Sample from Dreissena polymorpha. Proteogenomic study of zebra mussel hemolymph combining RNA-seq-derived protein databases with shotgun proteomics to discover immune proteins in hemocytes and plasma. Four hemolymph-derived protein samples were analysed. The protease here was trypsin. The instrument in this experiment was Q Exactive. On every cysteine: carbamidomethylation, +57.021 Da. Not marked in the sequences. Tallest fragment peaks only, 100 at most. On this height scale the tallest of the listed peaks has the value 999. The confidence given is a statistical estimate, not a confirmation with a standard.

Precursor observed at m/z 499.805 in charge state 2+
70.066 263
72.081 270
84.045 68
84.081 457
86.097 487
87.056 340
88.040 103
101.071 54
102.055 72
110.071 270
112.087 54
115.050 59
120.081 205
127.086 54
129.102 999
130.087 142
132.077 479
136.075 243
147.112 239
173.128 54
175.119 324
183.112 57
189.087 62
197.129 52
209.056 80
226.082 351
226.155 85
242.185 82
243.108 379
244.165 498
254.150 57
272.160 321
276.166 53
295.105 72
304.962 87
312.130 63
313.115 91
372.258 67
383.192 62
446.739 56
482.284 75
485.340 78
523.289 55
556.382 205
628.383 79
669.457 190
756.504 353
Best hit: NQSLALKPK - 99%
PTMs: none
Formula: C44H79N13O13
Monoisotopic mass: 997.5920 Da
Share of listed intensity explained: 66%
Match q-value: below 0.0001
From protein: ADP-ribosylhydrolase ARH1 (DPMN_099108, A0A9D4LF00)
Taxon: Dreissena polymorpha
Residues whose order the peaks leave open: N1-Q2
Annotated peaks:
P immonium: 70.066
Q-NH3 immonium: 84.045
K-NH3 immonium: 84.081
L/I immonium: 86.097
a1: 87.056
Q immonium: 101.071
y1-H2O: 129.102
y1-NH3: 130.087
y1: 147.112
b2-NH3: 226.082
y2-H2O: 226.155
internal LK: 242.185
b2: 243.108
y2: 244.165
internal SLA-H2O: 254.150
internal SLA: 272.160
b3-H2O: 312.130
b3-NH3: 313.115
y3: 372.258
y4: 485.340
y5: 556.382
y6: 669.457
y7: 756.504